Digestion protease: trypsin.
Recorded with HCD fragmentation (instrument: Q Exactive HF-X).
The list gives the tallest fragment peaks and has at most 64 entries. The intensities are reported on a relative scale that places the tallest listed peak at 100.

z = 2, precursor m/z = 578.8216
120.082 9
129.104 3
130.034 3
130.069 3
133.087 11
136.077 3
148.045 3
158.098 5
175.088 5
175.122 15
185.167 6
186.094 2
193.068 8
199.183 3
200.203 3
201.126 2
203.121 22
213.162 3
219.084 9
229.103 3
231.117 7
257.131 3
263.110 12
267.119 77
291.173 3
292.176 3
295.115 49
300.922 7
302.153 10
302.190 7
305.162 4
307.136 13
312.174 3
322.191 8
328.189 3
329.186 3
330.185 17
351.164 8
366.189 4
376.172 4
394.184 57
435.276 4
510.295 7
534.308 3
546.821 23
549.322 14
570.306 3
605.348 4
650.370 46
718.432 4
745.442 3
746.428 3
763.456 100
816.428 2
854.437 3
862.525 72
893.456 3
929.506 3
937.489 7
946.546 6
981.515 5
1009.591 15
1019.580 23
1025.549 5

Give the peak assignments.
  175.122 y1
  322.191 y2
  435.276 y3
  549.322 y4
  650.370 y5
  763.456 y6
  862.525 y7
  1009.591 y8
  295.115 b2
  394.184 b3
  305.162 y2-NH3
  745.442 y6-H2O
  746.428 y6-NH3
  231.117 b2-CH4SO
  330.185 b3-CH4SO
  376.172 b3-H2O
  267.119 a2
  366.189 a3
  546.821 prec-CH4SO^2+
  570.306 prec-NH3^2+
  185.167 internal VL-CO
  213.162 internal VL
  329.186 internal LTN
  120.082 immonium F

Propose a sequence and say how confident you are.
* M(ox)FVLTNIFR, 99%